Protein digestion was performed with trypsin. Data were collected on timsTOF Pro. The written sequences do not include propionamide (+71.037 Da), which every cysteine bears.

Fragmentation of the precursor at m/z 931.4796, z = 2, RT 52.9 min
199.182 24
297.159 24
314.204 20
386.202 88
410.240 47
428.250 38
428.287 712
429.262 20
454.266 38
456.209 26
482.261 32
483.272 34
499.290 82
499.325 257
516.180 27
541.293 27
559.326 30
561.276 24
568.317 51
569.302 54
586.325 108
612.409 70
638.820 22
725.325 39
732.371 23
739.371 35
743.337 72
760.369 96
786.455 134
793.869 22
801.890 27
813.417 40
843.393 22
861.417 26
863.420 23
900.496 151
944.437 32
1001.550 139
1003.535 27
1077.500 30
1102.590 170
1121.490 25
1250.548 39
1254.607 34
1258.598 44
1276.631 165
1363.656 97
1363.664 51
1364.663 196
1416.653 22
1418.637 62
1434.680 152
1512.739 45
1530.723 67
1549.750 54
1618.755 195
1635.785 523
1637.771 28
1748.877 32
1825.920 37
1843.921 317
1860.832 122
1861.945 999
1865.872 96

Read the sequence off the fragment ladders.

Given a precursor m/z of 931.4796 and a charge of 2+, the neutral mass equals 1860.945 Da.

y series, C-terminal end first, starting from the mass of water plus a proton (19.018):
y(n) 428.287: +409.269 = a stretch that the mass alone does not identify
y(n) 499.325: +71.038 = A
y(n) 612.409: +113.084 = L/I
y(n) 786.455: +174.046 = C(+71.04)
y(n) 900.496: +114.041 = N
y(n) 1001.550: +101.054 = T
y(n) 1102.590: +101.040 = T
y(n) 1276.631: +174.041 = C(+71.04)
y(n) 1363.664: +87.033 = S
y(n) 1635.785: +272.121 = a stretch that the mass alone does not identify
y(n) 1748.877: +113.092 = L/I
Whole peptide (MH+) minus the last y ion: 113.07 = L/I

b fragments, read from the N-terminus, starting with one proton (1.007):
b(n) 314.204: +313.197 = a stretch that the mass alone does not identify
b(n) 428.250: +114.046 = N
b(n) 499.290: +71.040 = A
b(n) 586.325: +87.035 = S
b(n) 760.369: +174.044 = C(+71.04)
b(n) 861.417: +101.048 = T
b(n) 1250.548: +389.131 = a stretch that the mass alone does not identify
b(n) 1434.680: +184.132 = a mass that would fit A + L/I
Last b -> MH+ - H2O (whole peptide): 409.26 = a stretch that the mass alone does not identify

Across the two ladders, b 314.204 to the complement of y 1635.785: 87.03 = S

Partial sequence: LLSNASCTTNCLA<409.269>. Each L may be isoleucine.

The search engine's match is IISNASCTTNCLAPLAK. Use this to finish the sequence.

PLAK weighs 409.269, for the gap of 409.269.
Peptide mass: 1860.944 Da (calculated).

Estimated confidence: confident, 99%
Peaks accounted for: a2+ 199.18, b3+ 314.20, internal ISNA 386.20, b4-H2O+ 410.24, b4+ 428.25, y4+ 428.29, b5-NH3+ 482.26, b5+ 499.29, y5+ 499.33, b6-H2O+ 568.32, b6-NH3+ 569.30, b6+ 586.33, y6+ 612.41, y11++ 638.82, a7+ 732.37, b7-NH3+ 743.34, b7+ 760.37, y7+ 786.46, b8-H2O+ 843.39, b8+ 861.42, y8+ 900.50, b9-H2O+ 944.44, y9+ 1001.55, y10+ 1102.59, b11+ 1250.55, y11+ 1276.63, b12+ 1363.66, y12+ 1363.66, b13-H2O+ 1416.65, b13+ 1434.68, y14-H2O+ 1530.72, y15-NH3+ 1618.76, y15+ 1635.79, y16+ 1748.88, precursor+ 1861.95